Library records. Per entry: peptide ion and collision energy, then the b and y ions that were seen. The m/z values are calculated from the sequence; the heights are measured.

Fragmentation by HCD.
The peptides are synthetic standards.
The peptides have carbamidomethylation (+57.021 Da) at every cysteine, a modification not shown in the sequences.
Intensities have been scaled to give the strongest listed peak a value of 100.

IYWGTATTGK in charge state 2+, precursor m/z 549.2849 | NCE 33
'147.113' '47' [y1+]
'204.134' '8' [y2+]
'277.155' '18' [b2+]
'305.182' '18' [y3+]
'406.230' '17' [y4+]
'477.267' '12' [y5+]
'578.314' '12' [y6+]
'635.336' '67' [y7+]
'821.415' '100' [y8+]
'984.479' '23' [y9+]

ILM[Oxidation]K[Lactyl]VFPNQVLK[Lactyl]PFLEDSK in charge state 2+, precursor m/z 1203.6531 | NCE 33
'147.113' '4' [y1+]
'227.175' '15' [b2+]
'234.145' '14' [y2+]
'349.172' '7' [y3+]
'374.211' '31' [b3+]
'478.214' '17' [y4+]
'574.327' '23' [b4+]
'591.298' '8' [y5+]
'673.395' '9' [b5+]
'738.367' '6' [y6+]
'835.420' '100' [y7+]
'1035.536' '20' [y8+]
'1586.842' '17' [y13+]
'1733.911' '6' [y14+]

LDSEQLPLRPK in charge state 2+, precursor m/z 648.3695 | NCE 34
'147.113' '14' [y1+]
'229.118' '15' [b2+]
'244.166' '8' [y2+]
'305.705' '2' [y5++]
'316.150' '7' [b3+]
'400.267' '6' [y3+]
'426.277' '1' [y7++]
'445.193' '4' [b4+]
'490.798' '1' [y8++]
'513.351' '3' [y4+]
'534.314' '6' [y9++]
'573.251' '8' [b5+]
'591.828' '3' [y10++]
'610.404' '100' [y5+]
'686.336' '3' [b6+]
'723.488' '29' [y6+]
'851.546' '24' [y7+]
'980.589' '8' [y8+]
'1052.573' '6' [b9+]
'1067.621' '13' [y9+]
'1182.648' '9' [y10+]

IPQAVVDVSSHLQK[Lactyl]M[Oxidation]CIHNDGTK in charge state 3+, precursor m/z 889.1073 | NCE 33
'147.113' '49' [y1+]
'211.144' '77' [b2+]
'305.182' '63' [y3+]
'339.203' '44' [b3+]
'410.240' '56' [b4+]
'420.209' '53' [y4+]
'472.716' '32' [y8++]
'534.252' '100' [y5+]
'671.311' '67' [y6+]

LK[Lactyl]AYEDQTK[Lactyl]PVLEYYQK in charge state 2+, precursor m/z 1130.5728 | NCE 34
'147.113' '9' [y1+]
'275.171' '9' [y2+]
'314.207' '100' [b2+]
'385.245' '71' [b3+]
'438.235' '28' [y3+]
'601.298' '34' [y4+]
'730.341' '24' [y5+]
'843.425' '27' [y6+]
'1039.546' '97' [y8+]
'1239.662' '13' [y9+]

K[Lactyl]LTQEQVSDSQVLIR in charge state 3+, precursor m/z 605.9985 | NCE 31
'175.119' '100' [y1+]
'272.160' '14' [b4++]
'288.203' '13' [y2+]
'314.207' '12' [b2+]
'314.711' '1' [y5++]
'336.682' '3' [b5++]
'400.711' '1' [b6++]
'401.287' '11' [y3+]
'415.255' '17' [b3+]
'450.245' '5' [b7++]
'459.256' '4' [y8++]
'500.355' '12' [y4+]
'543.314' '11' [b4+]
'551.275' '1' [b9++]
'594.791' '2' [b10++]
'628.414' '11' [y5+]
'637.341' '1' [y11++]
'672.356' '16' [b5+]
'708.354' '11' [b12++]
'715.446' '16' [y6+]
'800.415' '14' [b6+]
'821.438' '11' [b14++]
'830.473' '24' [y7+]
'899.483' '10' [b7+]
'917.505' '36' [y8+]
'986.515' '2' [b8+]
'1016.573' '12' [y9+]
'1401.733' '1' [y12+]

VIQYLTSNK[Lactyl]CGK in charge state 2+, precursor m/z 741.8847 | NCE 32
'147.113' '64' [y1+]
'204.134' '14' [y2+]
'213.160' '38' [b2+]
'341.218' '100' [b3+]
'364.165' '61' [y3+]
'504.282' '26' [b4+]
'560.306' '3' [b9++]
'564.281' '1' [y4+]
'668.832' '10' [b11++]
'678.324' '4' [y5+]
'718.413' '2' [b6+]
'979.488' '1' [y8+]
'1119.604' '1' [b9+]

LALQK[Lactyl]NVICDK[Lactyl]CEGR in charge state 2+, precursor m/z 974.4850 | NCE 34
'175.119' '45' [y1+]
'185.128' '67' [b2+]
'232.140' '48' [y2+]
'298.213' '28' [b3+]
'361.183' '24' [y3+]
'426.271' '22' [b4+]
'626.387' '16' [b5+]
'839.499' '18' [b7+]
'1322.583' '100' [y10+]

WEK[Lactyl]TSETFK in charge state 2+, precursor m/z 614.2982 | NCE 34
'147.113' '33' [y1+]
'294.181' '22' [y2+]
'316.129' '17' [b2+]
'395.229' '28' [y3+]
'456.737' '3' [y7++]
'516.245' '14' [b3+]
'524.271' '8' [y4+]
'611.304' '36' [y5+]
'617.293' '3' [b4+]
'712.351' '71' [y6+]
'912.467' '100' [y7+]
'1041.510' '69' [y8+]

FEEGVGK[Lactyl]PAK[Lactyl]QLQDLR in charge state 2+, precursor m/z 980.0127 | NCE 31
'175.119' '12' [y1+]
'277.118' '16' [b2+]
'288.203' '34' [y2+]
'403.230' '7' [y3+]
'406.161' '5' [b3+]
'463.182' '6' [b4+]
'531.289' '5' [y4+]
'562.251' '6' [b5+]
'570.822' '10' [y9++]
'594.301' '9' [b10++]
'619.272' '2' [b6+]
'644.373' '5' [y5+]
'658.330' '1' [b11++]
'670.880' '4' [y10++]
'772.431' '9' [y6+]
'819.388' '5' [b7+]
'836.415' '1' [b14++]
'972.547' '6' [y7+]
'1043.584' '3' [y8+]
'1140.637' '100' [y9+]
'1187.594' '1' [b10+]
'1340.753' '3' [y10+]
'1397.775' '27' [y11+]
'1496.843' '3' [y12+]
'1553.865' '4' [y13+]
'1682.907' '1' [y14+]